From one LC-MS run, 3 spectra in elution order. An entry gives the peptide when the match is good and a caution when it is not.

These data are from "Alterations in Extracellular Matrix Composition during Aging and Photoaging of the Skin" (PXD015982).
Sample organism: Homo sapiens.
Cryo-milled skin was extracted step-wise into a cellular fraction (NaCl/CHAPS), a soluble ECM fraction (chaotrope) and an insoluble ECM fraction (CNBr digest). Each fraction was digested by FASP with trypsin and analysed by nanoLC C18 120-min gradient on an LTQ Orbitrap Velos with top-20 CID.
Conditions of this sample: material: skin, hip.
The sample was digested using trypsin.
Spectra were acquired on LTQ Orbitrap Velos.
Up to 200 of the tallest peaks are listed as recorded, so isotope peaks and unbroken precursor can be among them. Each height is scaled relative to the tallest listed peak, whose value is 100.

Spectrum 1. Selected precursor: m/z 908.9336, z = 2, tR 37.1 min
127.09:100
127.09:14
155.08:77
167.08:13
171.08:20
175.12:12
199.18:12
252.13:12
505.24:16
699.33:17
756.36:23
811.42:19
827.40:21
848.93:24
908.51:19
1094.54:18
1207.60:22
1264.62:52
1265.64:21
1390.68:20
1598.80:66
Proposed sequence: GPPGPM[Oxidation]GPP[Oxidation]GLAGPPGESGR (10%); alternatively GPP[Oxidation]GPMGPP[Oxidation]GLAGPPGESGR (10%); alternatively GPPGP[Oxidation]MGPP[Oxidation]GLAGPPGESGR (5%)
Same sequence; the site is what is uncertain.
Precursor neutral mass: 1815.853 Da
Peaks accounted for for the first candidate: a2 at 127.09 | b2 at 155.08 | internal P[Oxidation]G at 171.08 | y1 at 175.12 | b3 at 252.13 | y5 at 505.24 | y7 at 699.33 | y8 at 756.36 | y9 at 827.40 | y13 at 1207.60 | y14 at 1264.62 | y18-CH4SO at 1598.80

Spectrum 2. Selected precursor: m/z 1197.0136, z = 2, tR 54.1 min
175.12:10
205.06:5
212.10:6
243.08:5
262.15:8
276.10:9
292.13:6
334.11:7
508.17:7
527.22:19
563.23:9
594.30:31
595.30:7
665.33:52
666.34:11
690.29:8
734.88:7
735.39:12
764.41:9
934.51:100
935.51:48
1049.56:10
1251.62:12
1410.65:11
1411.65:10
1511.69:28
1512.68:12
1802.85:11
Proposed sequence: AGM[Oxidation]EWYQTC[Carbamidomethyl]SNN[Deamidated]GLVAGFQSR (98%)
Formula: C101H149N29O35S2
Calculated monoisotopic mass: 2392.0212 Da
Precursor neutral mass: 2392.013 Da
Peaks accounted for: y1 at 175.12 | internal GM[Oxidation] at 205.06 | b3-CH4SO at 212.10 | y2 at 262.15 | b3 at 276.10 | internal YQ at 292.13 | internal GM[Oxidation]E at 334.11 | b5-CH4SO at 527.22 | y5 at 594.30 | y5 M+1 at 595.30 | y6 at 665.33 | y6 M+1 at 666.34 | b6-CH4SO at 690.29 | y7 at 764.41 | y9 at 934.51 | y9 M+1 at 935.51 | y13 at 1410.65 | y13 M+1 at 1411.65 | y14 at 1511.69 | y14 M+1 at 1512.68

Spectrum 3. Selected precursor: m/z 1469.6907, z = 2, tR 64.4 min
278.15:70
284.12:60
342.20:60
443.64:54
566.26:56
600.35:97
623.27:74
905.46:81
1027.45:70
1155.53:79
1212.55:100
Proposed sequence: GPEGPQGPP[Oxidation]GHQGPPGPDEC[Carbamidomethyl]EILDIIMK (35%)
Precursor neutral mass: 2937.367 Da
Peaks accounted for: y2 at 278.15 | b3 at 284.12 | internal ILD at 342.20 | b6 at 566.26 | b7 at 623.27 | b11 at 1027.45 | b12 at 1155.53 | b13 at 1212.55